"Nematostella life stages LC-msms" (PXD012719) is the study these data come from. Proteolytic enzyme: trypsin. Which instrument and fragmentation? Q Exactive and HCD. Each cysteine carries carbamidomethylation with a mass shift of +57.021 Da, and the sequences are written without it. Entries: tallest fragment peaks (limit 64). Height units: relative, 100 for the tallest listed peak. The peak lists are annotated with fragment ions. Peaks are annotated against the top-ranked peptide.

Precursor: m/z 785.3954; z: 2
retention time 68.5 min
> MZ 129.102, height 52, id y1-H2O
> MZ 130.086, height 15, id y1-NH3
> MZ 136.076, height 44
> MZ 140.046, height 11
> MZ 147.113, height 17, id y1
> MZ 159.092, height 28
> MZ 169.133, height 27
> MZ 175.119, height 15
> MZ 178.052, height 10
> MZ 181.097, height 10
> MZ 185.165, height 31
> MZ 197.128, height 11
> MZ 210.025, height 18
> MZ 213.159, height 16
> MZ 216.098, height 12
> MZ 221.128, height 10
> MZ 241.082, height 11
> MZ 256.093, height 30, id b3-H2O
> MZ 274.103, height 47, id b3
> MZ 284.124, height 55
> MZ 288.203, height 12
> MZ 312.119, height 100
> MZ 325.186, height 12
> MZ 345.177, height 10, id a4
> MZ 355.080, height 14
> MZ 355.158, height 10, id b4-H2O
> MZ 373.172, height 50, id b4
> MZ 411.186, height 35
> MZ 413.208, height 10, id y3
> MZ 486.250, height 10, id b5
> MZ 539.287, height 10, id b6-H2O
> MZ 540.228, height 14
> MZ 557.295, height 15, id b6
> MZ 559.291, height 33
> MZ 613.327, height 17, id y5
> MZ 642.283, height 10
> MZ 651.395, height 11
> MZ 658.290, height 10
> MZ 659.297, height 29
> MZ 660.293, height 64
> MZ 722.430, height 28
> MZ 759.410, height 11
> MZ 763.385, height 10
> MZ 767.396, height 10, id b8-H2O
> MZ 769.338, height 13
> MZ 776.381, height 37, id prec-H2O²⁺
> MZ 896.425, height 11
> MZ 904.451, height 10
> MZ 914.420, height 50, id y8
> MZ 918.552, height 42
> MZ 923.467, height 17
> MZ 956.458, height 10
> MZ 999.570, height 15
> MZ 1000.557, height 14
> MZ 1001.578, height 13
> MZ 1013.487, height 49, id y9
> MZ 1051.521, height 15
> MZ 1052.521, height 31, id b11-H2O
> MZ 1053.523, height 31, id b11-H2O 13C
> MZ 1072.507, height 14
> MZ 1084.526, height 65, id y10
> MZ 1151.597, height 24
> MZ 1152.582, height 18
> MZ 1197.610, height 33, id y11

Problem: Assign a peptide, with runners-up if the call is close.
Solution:
* GSEVLAVEGDLSHEK, almost certain, 99%